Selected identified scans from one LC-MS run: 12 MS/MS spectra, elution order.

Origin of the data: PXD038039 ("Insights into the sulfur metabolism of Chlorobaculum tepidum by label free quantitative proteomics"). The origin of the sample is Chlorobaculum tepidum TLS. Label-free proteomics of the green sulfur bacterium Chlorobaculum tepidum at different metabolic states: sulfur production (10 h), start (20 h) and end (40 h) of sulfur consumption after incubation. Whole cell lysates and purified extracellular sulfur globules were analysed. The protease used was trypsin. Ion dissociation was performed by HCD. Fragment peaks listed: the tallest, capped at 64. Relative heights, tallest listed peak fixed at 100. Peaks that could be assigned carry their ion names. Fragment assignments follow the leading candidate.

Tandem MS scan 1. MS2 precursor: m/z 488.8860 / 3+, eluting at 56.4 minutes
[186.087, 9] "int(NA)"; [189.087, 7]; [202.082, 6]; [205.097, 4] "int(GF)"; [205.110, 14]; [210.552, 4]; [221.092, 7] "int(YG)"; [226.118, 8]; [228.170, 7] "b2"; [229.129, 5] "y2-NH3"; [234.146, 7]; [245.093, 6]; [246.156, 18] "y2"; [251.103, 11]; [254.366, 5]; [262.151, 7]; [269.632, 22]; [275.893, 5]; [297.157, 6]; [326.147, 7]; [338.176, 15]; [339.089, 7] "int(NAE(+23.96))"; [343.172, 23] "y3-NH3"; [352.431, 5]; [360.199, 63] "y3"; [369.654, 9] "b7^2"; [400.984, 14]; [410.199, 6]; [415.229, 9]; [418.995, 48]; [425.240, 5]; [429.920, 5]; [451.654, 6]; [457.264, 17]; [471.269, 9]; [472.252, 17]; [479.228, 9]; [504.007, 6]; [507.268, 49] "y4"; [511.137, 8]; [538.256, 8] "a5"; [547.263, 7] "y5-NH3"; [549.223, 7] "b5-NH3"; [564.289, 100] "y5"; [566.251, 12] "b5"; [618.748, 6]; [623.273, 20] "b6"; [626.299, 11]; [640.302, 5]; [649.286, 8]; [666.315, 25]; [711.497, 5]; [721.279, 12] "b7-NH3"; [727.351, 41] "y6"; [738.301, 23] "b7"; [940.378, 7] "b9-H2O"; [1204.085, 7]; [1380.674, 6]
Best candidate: VKNAEGDYGFNAR and an aluminium ion in place of three protons (+23.958 Da), position not fixed by the fragments (90%)
Protein match: Chaperonin GroEL (groEL, Q8KF02)
Residues: 470-482
Protein's organism: Chlorobaculum tepidum

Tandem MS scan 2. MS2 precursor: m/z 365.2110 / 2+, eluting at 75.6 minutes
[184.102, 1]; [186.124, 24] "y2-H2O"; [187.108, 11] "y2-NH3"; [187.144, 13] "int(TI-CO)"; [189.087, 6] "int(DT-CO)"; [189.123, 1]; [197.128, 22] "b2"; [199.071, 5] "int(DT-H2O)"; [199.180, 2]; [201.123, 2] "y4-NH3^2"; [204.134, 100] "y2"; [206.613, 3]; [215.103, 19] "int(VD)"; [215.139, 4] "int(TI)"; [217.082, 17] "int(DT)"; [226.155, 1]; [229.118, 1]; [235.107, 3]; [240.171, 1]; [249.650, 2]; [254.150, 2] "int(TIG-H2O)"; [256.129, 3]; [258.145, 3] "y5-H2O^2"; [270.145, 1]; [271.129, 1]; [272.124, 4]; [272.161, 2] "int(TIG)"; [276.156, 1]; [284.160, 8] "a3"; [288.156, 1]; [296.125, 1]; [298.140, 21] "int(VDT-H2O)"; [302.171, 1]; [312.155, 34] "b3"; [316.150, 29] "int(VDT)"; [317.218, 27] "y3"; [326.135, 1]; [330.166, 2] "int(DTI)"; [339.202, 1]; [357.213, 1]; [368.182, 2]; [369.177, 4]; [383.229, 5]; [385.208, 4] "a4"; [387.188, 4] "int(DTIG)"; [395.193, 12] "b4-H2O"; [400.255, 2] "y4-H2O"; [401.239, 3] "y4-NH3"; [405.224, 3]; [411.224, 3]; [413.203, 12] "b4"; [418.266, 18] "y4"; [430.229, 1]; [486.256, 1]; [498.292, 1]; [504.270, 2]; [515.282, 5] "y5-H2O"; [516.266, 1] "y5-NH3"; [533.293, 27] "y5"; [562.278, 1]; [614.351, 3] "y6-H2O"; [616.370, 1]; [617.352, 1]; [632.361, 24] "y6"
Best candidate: PVDTIGK (98%)
Elemental formula: C32H56N8O11
Bond coverage: 5 of 6
Protein match: Chlorosome protein J (csmJ, O68983)
Residues: 141-147
Protein's organism: Chlorobaculum tepidum
Specificity: one end was not made by the enzyme
Order not shown by the fragments: G6-K7

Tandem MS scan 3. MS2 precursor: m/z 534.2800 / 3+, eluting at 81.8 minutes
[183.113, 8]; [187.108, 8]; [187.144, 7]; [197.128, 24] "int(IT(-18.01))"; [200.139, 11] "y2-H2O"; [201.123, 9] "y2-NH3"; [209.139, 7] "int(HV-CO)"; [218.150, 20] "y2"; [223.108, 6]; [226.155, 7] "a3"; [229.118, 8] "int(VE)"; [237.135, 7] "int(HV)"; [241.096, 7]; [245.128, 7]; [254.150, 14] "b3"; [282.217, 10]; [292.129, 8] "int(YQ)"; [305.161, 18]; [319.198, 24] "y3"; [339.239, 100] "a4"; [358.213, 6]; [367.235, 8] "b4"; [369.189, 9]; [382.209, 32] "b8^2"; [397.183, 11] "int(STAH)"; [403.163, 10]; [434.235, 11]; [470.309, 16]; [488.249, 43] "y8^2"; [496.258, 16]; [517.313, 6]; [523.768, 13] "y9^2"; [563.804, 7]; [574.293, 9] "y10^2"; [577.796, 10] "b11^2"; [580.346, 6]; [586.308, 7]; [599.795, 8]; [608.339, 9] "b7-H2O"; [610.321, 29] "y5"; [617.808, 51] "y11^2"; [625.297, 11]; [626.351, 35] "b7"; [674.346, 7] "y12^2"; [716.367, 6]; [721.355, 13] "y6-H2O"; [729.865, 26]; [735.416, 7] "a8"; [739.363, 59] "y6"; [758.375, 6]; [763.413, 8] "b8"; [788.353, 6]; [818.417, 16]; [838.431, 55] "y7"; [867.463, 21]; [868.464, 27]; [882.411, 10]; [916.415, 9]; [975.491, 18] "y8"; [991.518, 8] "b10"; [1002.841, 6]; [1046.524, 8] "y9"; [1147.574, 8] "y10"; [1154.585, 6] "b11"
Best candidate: GIT(-18.01)ISTAHVEYQTAK (85%)
Elemental formula: C71H113N19O23
Bond coverage: 11 of 14
Protein match: Elongation factor Tu (tuf, Q8KAH0)
Residues: 60-74
Protein's organism: Chlorobaculum tepidum
Order not shown by the fragments: G1-T3, A14-K15

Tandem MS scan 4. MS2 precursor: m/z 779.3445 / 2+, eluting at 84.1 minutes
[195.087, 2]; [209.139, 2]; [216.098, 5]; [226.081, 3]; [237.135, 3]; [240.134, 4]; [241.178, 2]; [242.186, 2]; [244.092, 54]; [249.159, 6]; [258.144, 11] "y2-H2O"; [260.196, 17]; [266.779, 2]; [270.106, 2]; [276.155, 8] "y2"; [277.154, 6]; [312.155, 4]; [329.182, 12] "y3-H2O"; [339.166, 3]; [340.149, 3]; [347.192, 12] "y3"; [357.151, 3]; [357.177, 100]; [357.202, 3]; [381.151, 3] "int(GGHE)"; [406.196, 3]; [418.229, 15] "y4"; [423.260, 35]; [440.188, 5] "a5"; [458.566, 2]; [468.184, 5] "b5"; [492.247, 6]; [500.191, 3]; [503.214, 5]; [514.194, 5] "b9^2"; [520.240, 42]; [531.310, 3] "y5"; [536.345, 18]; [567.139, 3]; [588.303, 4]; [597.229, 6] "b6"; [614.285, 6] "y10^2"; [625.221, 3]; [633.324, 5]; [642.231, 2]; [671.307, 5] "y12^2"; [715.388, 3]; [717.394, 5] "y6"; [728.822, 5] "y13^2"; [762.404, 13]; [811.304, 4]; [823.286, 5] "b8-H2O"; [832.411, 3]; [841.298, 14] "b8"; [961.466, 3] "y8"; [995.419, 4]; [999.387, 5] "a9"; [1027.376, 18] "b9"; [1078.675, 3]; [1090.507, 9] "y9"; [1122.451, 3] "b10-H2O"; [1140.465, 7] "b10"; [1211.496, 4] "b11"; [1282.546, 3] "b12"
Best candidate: TDGGHEEDWIAAEK (99%)
Elemental formula: C66H96N18O26
Bond coverage: 10 of 13
Protein match: DUF2934 domain-containing protein (CT1201, Q8KD53)
Residues: 94-107
Protein's organism: Chlorobaculum tepidum
Specificity: one end was not made by the enzyme
Order not shown by the fragments: E7-D8, E13-K14

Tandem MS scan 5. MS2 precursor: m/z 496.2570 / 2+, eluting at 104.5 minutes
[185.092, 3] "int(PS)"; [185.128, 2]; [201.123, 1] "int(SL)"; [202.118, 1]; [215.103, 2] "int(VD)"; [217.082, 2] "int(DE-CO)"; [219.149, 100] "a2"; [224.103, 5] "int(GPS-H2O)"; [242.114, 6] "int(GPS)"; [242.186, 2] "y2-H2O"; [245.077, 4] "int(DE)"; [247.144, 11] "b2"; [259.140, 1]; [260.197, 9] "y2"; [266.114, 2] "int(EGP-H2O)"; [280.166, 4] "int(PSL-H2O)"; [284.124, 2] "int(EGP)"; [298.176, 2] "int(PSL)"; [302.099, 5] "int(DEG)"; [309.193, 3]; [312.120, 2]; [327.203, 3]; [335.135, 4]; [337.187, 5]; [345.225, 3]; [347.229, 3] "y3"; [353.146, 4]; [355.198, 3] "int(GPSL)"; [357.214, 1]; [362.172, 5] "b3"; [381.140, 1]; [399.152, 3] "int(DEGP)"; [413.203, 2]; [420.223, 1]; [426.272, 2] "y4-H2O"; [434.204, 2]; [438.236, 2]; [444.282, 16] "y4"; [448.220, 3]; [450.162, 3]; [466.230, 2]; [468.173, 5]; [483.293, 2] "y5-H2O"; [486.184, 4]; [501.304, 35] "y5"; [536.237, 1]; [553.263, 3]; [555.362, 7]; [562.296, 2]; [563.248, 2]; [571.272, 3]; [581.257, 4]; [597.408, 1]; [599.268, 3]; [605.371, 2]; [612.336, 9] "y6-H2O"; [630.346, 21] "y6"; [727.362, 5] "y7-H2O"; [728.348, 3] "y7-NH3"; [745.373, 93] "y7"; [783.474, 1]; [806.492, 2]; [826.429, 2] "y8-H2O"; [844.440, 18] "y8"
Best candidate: FVDEGPSLK (99%)
Elemental formula: C45H70N10O15
Bond coverage: 7 of 8
Protein match: Large ribosomal subunit protein uL22 (rplV, Q8KAH7)
Residues: 78-86
Protein's organism: Chlorobaculum tepidum
Specificity: one end was not made by the enzyme
Order not shown by the fragments: L8-K9

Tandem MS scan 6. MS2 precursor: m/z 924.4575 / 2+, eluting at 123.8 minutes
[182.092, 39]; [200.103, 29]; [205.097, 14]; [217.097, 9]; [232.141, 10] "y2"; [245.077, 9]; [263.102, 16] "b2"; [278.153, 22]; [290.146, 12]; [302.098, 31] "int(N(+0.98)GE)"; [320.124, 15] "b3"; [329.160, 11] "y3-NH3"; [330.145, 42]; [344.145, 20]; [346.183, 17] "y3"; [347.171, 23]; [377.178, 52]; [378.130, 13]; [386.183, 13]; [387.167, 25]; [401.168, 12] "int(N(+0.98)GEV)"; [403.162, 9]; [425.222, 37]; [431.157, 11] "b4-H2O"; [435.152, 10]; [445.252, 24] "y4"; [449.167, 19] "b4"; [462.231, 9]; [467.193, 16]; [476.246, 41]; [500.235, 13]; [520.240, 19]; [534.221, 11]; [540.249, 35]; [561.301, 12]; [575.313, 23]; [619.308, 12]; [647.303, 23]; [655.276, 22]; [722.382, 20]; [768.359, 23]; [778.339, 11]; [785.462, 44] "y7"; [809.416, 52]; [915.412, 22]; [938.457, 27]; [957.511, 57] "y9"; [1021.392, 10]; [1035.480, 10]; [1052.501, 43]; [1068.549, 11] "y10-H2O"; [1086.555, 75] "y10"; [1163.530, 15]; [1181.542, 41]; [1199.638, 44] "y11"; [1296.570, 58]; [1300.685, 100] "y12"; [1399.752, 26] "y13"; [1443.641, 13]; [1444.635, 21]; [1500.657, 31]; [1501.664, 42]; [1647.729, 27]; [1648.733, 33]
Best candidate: FN(+0.98)GEVTIEGDNLIVNGR (98%)
Elemental formula: C79H126N22O29
Bond coverage: 11 of 16
Protein match: Glyceraldehyde-3-phosphate dehydrogenase (gapA, Q8KCE2)
Residues: 55-71
Protein's organism: Chlorobaculum tepidum
Order not shown by the fragments: F1-N2, G9-D10, N11-I13, G16-R17

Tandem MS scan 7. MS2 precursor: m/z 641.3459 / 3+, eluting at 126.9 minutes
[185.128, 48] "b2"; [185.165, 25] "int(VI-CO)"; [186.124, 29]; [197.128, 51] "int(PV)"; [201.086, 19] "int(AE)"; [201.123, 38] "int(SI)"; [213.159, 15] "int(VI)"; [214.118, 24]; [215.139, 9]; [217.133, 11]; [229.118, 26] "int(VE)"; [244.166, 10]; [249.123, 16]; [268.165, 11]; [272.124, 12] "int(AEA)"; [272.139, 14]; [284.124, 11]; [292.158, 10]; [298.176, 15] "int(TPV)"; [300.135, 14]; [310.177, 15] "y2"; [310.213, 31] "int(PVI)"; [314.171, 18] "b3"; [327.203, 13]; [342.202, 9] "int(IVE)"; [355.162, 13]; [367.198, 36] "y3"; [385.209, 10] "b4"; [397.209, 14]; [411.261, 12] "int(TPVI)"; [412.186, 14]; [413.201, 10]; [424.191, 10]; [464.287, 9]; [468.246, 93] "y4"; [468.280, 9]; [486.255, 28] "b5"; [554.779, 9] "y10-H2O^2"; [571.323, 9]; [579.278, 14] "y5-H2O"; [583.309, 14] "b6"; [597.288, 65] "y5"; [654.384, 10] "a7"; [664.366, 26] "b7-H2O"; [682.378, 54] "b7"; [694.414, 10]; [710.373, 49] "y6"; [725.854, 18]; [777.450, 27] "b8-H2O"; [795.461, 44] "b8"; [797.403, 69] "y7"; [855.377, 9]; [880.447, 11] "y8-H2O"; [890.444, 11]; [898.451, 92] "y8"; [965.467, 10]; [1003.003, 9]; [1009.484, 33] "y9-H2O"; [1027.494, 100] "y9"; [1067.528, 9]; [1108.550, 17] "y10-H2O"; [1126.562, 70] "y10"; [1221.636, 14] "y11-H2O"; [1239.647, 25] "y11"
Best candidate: LAEATPVIVETSIETGYK isolated at M+1 (99%)
Elemental formula: C86H141N19O30
Bond coverage: 15 of 17
Protein match: Aspartate/prephenate aminotransferase (CT0966, Q8KDS8)
Residues: 140-157
Protein's organism: Chlorobaculum tepidum
Order not shown by the fragments: L1-A2, Y17-K18

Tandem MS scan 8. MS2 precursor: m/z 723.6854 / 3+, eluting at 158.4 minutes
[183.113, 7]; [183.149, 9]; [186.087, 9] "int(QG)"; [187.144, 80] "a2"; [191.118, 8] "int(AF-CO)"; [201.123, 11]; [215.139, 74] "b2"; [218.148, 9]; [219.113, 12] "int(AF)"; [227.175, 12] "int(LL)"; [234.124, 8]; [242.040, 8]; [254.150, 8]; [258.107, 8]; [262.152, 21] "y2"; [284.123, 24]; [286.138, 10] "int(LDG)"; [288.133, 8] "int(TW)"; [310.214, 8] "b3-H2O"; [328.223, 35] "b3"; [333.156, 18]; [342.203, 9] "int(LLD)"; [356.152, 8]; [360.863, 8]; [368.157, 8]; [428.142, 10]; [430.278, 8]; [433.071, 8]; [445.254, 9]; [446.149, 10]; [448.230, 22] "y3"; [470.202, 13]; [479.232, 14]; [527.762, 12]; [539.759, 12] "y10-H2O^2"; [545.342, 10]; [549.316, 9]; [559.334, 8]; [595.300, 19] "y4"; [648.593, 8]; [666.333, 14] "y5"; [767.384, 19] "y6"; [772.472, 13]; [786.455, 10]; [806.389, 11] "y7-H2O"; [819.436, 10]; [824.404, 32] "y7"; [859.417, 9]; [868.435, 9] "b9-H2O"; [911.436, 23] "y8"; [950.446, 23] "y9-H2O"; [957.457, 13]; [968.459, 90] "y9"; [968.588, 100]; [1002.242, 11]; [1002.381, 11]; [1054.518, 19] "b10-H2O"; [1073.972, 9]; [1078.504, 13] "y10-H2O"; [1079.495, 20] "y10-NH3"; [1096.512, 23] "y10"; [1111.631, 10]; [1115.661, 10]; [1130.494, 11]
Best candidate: TLLLDGGDTWQGSGTAFWSR isolated at M+1 (99%)
Elemental formula: C97H142N26O31
Bond coverage: 11 of 19
Protein match: Sulfur oxidation protein SoxB (soxB, Q8KDM5)
Residues: 169-188
Protein's organism: Chlorobaculum tepidum
Order not shown by the fragments: T1-L2, L4-W10, S19-R20

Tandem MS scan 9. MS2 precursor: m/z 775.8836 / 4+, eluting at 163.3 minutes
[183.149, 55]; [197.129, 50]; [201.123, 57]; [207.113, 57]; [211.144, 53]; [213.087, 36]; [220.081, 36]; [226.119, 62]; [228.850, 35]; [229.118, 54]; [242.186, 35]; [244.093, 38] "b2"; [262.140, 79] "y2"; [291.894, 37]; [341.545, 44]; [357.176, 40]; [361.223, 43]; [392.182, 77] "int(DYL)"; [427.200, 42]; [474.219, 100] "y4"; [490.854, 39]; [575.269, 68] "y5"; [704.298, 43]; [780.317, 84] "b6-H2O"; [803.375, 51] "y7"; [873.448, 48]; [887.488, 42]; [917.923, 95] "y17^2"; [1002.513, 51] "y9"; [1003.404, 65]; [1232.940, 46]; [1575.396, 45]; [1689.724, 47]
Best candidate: QDYLYDLLLKPDGSVDFDKAVETPDDK isolated at M+1 (90%)
Elemental formula: C139H211N31O49
Bond coverage: 7 of 26
Protein match: Peptide ABC transporter, periplasmic peptide-binding protein, putative (CT1420, Q8KCJ8)
Residues: 148-174
Protein's organism: Chlorobaculum tepidum
Order not shown by the fragments: Q1-D2, Y3-K10, P11-D18, K19-A20, V21-E22, P24-D25, D26-K27

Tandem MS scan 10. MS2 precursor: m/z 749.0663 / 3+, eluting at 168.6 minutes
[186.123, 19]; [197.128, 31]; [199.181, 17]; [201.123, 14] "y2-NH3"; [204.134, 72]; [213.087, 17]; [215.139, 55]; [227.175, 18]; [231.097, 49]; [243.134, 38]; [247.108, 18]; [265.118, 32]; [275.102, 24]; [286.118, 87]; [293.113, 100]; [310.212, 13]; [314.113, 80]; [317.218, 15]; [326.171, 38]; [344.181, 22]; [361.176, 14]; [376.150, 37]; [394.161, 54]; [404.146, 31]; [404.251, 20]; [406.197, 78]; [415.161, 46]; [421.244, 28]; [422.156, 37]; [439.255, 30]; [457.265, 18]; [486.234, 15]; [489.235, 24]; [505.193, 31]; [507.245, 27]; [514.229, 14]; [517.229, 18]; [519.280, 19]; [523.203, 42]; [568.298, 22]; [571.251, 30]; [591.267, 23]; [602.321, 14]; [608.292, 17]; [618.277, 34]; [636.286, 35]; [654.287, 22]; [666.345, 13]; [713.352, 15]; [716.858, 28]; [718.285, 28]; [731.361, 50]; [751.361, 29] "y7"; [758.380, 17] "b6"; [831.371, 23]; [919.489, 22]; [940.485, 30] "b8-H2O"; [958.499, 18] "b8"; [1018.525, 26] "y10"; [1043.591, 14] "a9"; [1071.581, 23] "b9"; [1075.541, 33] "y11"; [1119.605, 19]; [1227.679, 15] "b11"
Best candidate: LRFPDEVTLVGPGIFEEGAAK (85%)
Elemental formula: C103H161N25O31
Bond coverage: 6 of 20
Protein match: Translocation and assembly module TamB C-terminal domain-containing protein (CT0208, Q8KFW2)
Residues: 62-82
Protein's organism: Chlorobaculum tepidum
Order not shown by the fragments: L1-E6, V7-T8, P12-I14, F15-K21

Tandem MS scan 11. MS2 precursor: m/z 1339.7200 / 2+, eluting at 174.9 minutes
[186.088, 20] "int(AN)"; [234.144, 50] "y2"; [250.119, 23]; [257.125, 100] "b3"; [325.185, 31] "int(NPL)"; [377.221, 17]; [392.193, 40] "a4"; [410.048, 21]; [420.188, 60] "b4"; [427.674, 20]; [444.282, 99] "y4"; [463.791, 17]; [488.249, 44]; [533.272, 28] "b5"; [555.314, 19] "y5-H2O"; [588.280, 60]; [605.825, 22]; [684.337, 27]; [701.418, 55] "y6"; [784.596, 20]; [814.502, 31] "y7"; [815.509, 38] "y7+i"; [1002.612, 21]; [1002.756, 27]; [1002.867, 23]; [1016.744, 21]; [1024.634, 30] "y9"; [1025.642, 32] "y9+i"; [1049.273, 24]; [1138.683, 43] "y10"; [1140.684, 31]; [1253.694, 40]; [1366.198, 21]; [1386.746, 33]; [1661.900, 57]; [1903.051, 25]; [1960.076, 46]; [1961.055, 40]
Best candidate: AANYLSVGQIYLMDNPLLKEPLSK isolated at M+1 (85%)
Elemental formula: C122H197N29O36S
Bond coverage: 9 of 23
Protein match: Probable phosphoketolase (CT1524, Q8KCA0)
Residues: 22-45
Protein's organism: Chlorobaculum tepidum
Order not shown by the fragments: A1-N3, S6-D14, P16-L17, K19-E20, P21-L22, S23-K24

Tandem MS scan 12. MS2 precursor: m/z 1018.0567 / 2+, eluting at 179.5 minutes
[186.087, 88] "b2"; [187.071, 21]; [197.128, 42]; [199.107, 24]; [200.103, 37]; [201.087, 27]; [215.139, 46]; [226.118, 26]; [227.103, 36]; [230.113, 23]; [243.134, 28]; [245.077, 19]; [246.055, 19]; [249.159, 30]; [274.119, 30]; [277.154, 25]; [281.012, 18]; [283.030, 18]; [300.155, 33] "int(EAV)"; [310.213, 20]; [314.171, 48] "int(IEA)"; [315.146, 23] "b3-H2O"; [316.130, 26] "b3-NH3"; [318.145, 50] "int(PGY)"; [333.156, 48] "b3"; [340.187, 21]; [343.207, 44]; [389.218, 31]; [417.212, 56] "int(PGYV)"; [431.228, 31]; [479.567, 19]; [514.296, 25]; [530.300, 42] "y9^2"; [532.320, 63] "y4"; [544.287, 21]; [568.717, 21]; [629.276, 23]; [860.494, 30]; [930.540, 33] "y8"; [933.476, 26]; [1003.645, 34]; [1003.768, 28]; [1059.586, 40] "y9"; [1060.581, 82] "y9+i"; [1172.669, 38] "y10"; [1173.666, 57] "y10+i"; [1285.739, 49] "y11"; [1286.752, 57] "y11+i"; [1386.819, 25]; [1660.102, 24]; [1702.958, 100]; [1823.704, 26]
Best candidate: NAFPGYVLIEAVLDKQTR isolated at M+1 (90%)
Elemental formula: C93H148N24O27
Bond coverage: 7 of 17
Protein match: Transcription termination/antitermination protein NusG (nusG, Q8KG20)
Residues: 72-89
Protein's organism: Chlorobaculum tepidum
Order not shown by the fragments: N1-A2, P4-V7, A11-D14, K15-R18